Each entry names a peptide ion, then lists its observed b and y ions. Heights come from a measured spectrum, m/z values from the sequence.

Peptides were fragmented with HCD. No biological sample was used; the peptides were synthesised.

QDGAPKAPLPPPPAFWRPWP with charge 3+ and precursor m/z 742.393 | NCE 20
#1 116.071,10 y1
#2 301.114,17 b3
#3 372.151,40 b4
#4 383.198,8 b8++
#5 480.248,27 y7++
#6 488.267,87 b10++
#7 528.774,9 y8++
#8 536.793,71 b11++
#9 577.301,47 y9++
#10 585.319,37 b12++
#11 625.827,72 y10++
#12 633.846,11 b13++
#13 674.353,490 y11++
#14 742.898,1000 b15++
#15 835.938,15 b16++
#16 878.473,162 b9
#17 927.514,40 y16++
#18 959.489,20 y7
#19 975.526,27 b10
#20 1055.555,15 b19++
#21 1056.541,65 y8
#22 1153.594,59 y9
#23 1250.647,56 y10

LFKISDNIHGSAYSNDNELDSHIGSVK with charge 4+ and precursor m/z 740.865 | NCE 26
#1 147.113,523 y1
#2 261.160,330 b2
#3 333.213,104 y3
#4 364.208,160 y7++
#5 389.255,200 b3
#6 390.235,260 y4
#7 478.264,263 y9++
#8 502.339,401 b4
#9 534.795,270 b9++
#10 563.306,281 b10++
#11 599.807,256 y11++
#12 606.822,297 b11++
#13 640.378,192 y6
#14 642.341,372 b12++
#15 657.320,207 y12++
#16 669.313,345 b18+++
#17 677.312,322 y19+++
#18 714.342,198 y13++
#19 723.872,336 b13++
#20 753.021,240 y21+++
#21 757.858,242 y14++
#22 767.388,242 b14++
#23 791.363,188 y22+++
#24 820.374,864 y23+++
#25 824.410,197 b15++
#26 842.437,971 y8
#27 858.069,1000 y24+++
#28 881.923,247 b16++
#29 900.767,827 y25+++
#30 905.760,166 b25+++
#31 918.424,192 y17++
#32 931.525,184 b8
#33 938.945,198 b17++
#34 946.935,231 y18++
#35 955.521,581 y9
#36 1003.466,303 b18++
#37 1015.464,241 y19++

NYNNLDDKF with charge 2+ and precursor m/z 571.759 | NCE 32
#1 166.086,281 y1
#2 278.114,574 b2
#3 294.181,416 y2
#4 392.156,178 b3
#5 409.208,452 y3
#6 524.235,479 y4
#7 637.319,260 y5
#8 751.362,389 y6
#9 865.405,1000 y7
#10 1028.468,104 y8

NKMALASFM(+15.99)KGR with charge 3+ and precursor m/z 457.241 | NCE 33
#1 175.119,224 y1
#2 180.621,33 y3++
#3 232.140,577 y2
#4 243.145,523 b2
#5 254.139,174 y4++
#6 279.657,17 b5++
#7 315.176,17 b6++
#8 327.673,285 y5++
#9 358.692,18 b7++
#10 360.235,931 y3
#11 371.189,520 y6++
#12 374.186,371 b3
#13 406.708,677 y7++
#14 445.223,332 b4
#15 463.250,647 y8++
#16 498.768,1000 y9++
#17 507.271,667 y4
#18 558.307,319 b5
#19 564.289,854 y10++
#20 569.791,21 b10++
#21 628.336,173 y11++
#22 629.344,212 b6
#23 654.339,478 y5
#24 716.376,153 b7
#25 741.371,875 y6
#26 812.408,865 y7
#27 863.444,36 b8
#28 925.492,243 y8
#29 996.530,183 y9

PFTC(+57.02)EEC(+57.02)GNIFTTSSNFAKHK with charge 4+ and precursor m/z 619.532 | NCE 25
#1 147.113,45 y1
#2 245.128,24 b2
#3 284.172,46 y2
#4 346.176,42 b3
#5 374.196,18 y10+++
#6 412.267,13 y3
#7 423.219,37 y11+++
#8 459.743,37 y8++
#9 506.207,74 b4
#10 510.267,180 y9++
#11 560.791,509 y10++
#12 571.279,52 y15+++
#13 634.325,1000 y11++
#14 635.249,101 b5
#15 690.867,151 y12++
#16 747.889,94 y13++
#17 764.292,157 b6
#18 776.399,204 y14++
#19 831.447,22 y7
#20 856.415,152 y15++
#21 918.479,26 y8
#22 924.323,27 b7
#23 1095.387,108 b9
#24 1208.471,33 b10

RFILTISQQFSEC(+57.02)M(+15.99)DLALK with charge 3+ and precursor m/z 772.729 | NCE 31
#1 147.113,1000 y1
#2 260.197,399 y2
#3 331.234,304 y3
#4 416.258,198 b7++
#5 530.345,481 b4
#6 631.393,704 b5
#7 706.380,173 y6
#8 744.477,991 b6
#9 831.509,364 b7
#10 866.411,435 y7
#11 959.567,429 b8
#12 995.454,289 y8
#13 1082.486,600 y9
#14 1087.626,456 b9
#15 1229.554,584 y10
#16 1357.613,200 y11

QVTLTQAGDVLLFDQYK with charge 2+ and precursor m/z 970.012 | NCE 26
#1 147.113,54 y1
#2 228.134,389 b2
#3 310.176,126 y2
#4 329.182,308 b3
#5 438.235,159 y3
#6 442.266,165 b4
#7 543.314,209 b5
#8 553.262,431 y4
#9 671.372,148 b6
#10 698.859,45 y12++
#11 700.330,561 y5
#12 742.409,196 b7
#13 749.383,105 y13++
#14 799.431,28 b8
#15 805.925,36 y14++
#16 813.414,448 y6
#17 856.449,89 y15++
#18 914.458,59 b9
#19 926.498,408 y7
#20 1013.526,116 b10
#21 1025.567,167 y8
#22 1126.610,84 b11
#23 1140.594,166 y9
#24 1197.615,1000 y10
#25 1239.694,62 b12
#26 1268.652,796 y11
#27 1386.763,18 b13
#28 1396.711,418 y12
#29 1497.758,514 y13
#30 1610.842,131 y14
#31 1711.890,179 y15

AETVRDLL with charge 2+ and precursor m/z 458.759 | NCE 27
#1 132.102,291 y1
#2 201.087,413 b2
#3 245.186,34 y2
#4 302.135,50 b3
#5 336.669,35 b6++
#6 358.719,39 y6++
#7 360.213,8 y3
#8 393.211,18 b7++
#9 423.240,6 y7++
#10 516.314,138 y4
#11 557.304,56 b5
#12 615.382,134 y5
#13 672.331,91 b6
#14 716.430,1000 y6
#15 785.415,294 b7
#16 845.473,62 y7

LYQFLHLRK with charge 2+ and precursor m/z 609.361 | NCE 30
#1 147.113,46 y1
#2 277.155,282 b2
#3 277.182,30 y4++
#4 303.214,163 y2
#5 333.724,8 y5++
#6 405.213,371 b3
#7 407.258,81 y6++
#8 416.298,245 y3
#9 471.288,460 y7++
#10 536.309,123 b8++
#11 552.282,128 b4
#12 552.819,699 y8++
#13 553.357,611 y4
#14 665.366,37 b5
#15 666.441,536 y5
#16 802.425,86 b6
#17 813.509,1000 y6
#18 915.509,44 b7
#19 941.568,919 y7
#20 1071.610,15 b8
#21 1104.631,114 y8

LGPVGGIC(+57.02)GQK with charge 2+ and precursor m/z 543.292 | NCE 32
#1 147.113,110 y1
#2 171.113,56 b2
#3 268.166,69 b3
#4 275.171,9 y2
#5 332.193,69 y3
#6 367.234,19 b4
#7 409.713,6 y8++
#8 424.255,21 b5
#9 458.239,498 y9++
#10 481.277,16 b6
#11 486.750,119 y10++
#12 492.223,116 y4
#13 605.308,39 y5
#14 662.329,132 y6
#15 719.350,1000 y7
#16 754.392,6 b8
#17 818.419,280 y8
#18 915.472,84 y9
#19 972.493,138 y10

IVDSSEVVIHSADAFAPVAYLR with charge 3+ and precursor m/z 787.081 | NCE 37
#1 175.119,364 y1
#2 213.160,691 b2
#3 288.203,91 y2
#4 328.187,302 b3
#5 359.716,166 y6++
#6 415.219,159 b4
#7 451.266,133 y3
#8 502.251,144 b5
#9 522.303,361 y4
#10 621.372,158 y5
#11 631.293,65 b6
#12 709.365,264 y13++
#13 712.357,37 b14++
#14 718.425,1000 y6
#15 730.362,77 b7
#16 765.907,43 y14++
#17 789.462,343 y7
#18 815.441,33 y15++
#19 829.430,30 b8
#20 864.975,19 y16++
#21 936.530,233 y8
#22 942.514,11 b9
#23 1007.567,473 y9
#24 1016.529,20 y19++
#25 1074.042,38 y20++
#26 1079.573,17 b10
#27 1122.594,231 y10
#28 1123.576,160 y21++
#29 1193.631,311 y11
#30 1280.663,712 y12
#31 1352.669,20 b13
#32 1417.722,679 y13
#33 1423.706,30 b14
#34 1530.806,252 y14
#35 1629.875,97 y15
#36 1728.943,18 y16

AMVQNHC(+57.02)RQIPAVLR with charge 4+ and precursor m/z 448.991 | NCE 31
#1 175.119,152 y1
#2 203.085,142 b2
#3 278.184,202 y5++
#4 288.203,103 y2
#5 302.153,13 b3
#6 387.271,160 y3
#7 417.236,50 y10+++
#8 458.309,214 y4
#9 476.806,58 y8++
#10 497.937,88 y12+++
#11 499.226,30 b8++
#12 530.960,760 y13+++
#13 555.361,1000 y5
#14 556.821,244 y9++
#15 563.256,151 b9++
#16 574.640,271 y14+++
#17 619.798,122 b10++
#18 625.351,246 y10++
#19 668.324,32 b11++
#20 668.445,20 y6
#21 682.372,776 y11++
#22 703.843,41 b12++
#23 746.402,595 y12++
#24 795.936,94 y13++